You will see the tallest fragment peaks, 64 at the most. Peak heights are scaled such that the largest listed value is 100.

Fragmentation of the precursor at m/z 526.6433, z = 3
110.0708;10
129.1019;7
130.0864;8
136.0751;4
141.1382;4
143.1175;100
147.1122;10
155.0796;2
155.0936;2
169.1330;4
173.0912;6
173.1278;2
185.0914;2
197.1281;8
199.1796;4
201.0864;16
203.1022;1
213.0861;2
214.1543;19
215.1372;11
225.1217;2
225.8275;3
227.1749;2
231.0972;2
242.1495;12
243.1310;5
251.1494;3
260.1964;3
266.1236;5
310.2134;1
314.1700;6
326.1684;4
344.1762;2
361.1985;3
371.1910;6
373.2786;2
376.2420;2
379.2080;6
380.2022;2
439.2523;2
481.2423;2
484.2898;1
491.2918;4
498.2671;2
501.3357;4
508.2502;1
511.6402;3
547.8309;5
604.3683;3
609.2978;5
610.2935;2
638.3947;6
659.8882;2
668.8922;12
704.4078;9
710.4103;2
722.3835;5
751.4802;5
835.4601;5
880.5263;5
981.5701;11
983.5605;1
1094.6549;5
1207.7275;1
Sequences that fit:
- (cam)-IAELLTELHQLIK [0.80]
Assignments: 110.0708: imm(H); 129.1019: y(1)-H2O+; 130.0864: y(1)-NH3+; 143.1175: a(1)+; 147.1122: y(1)+; 173.0912: int. AE-CO; 197.1281: int. LT-H2O; 199.1796: int. LL-CO; 201.0864: int. AE; 203.1022: int. TE-CO; 213.0861: int. TE-H2O; 214.1543: a(2)+; 215.1372: int. LT; 225.1217: int. EL-H2O; 227.1749: int. LL; 231.0972: int. TE; 242.1495: b(2)+; 243.1310: int. EL; 251.1494: int. LH; 260.1964: y(2)+; 266.1236: int. HQ; 314.1700: int. AEL; 371.1910: b(3)+; 373.2786: y(3)+; 376.2420: y(6)++; 379.2080: int. LHQ; 481.2423: int. TELH; 491.2918: y(8)++; 501.3357: y(4)+; 508.2502: int. ELHQ; 547.8309: y(9)++; 604.3683: y(10)++; 638.3947: y(5)+; 659.8882: y(11)-H2O++; 668.8922: y(11)++; 704.4078: y(12)++; 751.4802: y(6)+; 880.5263: y(7)+; 981.5701: y(8)+; 1094.6549: y(9)+; 1207.7275: y(10)+

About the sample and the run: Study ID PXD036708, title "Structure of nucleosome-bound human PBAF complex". The sample analysed here came from Homo sapiens. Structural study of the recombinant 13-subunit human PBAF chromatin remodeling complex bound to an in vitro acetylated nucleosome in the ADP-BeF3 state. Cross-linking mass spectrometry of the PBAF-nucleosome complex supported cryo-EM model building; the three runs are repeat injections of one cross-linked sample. Sample details: strain: Expi293F; material: purified recombinant PBAF complex bound to acetylated nucleosome; treatment: DSS cross-linking with ADP-BeF3. The peptides come from proteins digested with trypsin. Instrument and fragmentation method: Q Exactive, HCD.